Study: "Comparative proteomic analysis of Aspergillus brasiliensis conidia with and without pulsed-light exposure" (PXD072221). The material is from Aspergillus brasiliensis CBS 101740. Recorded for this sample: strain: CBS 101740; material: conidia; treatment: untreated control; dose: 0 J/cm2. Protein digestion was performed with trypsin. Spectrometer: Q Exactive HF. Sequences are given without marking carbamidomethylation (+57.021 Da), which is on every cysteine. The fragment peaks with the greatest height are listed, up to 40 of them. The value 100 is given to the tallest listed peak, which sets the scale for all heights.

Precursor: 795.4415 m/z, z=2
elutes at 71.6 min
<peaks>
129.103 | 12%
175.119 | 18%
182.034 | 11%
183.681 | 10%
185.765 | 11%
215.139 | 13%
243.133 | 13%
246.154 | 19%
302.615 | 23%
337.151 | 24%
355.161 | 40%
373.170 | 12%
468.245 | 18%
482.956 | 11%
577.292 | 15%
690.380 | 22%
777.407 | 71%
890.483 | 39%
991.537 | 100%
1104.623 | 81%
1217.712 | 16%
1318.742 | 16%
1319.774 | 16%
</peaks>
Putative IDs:
* EAATLLTLSITTEAR (0.99)
Modified residues: none | Intensity explained: 79% | Backbone bonds with an ion: 10 of 14 | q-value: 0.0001 | Organism: Aspergillus brasiliensis | Measured neutral mass: 1588.868 Da | Order taken from the database: E1-A3, T11-E13
Explained peaks:
175.119 y1+
215.139 internal-TL
246.154 y2+
355.161 b4-H2O+
373.170 b4+
468.245 b5-H2O+
577.292 y5+
690.380 y6+
777.407 y7+
890.483 y8+
991.537 y9+
1104.623 y10+
1217.712 y11+
1318.742 y12+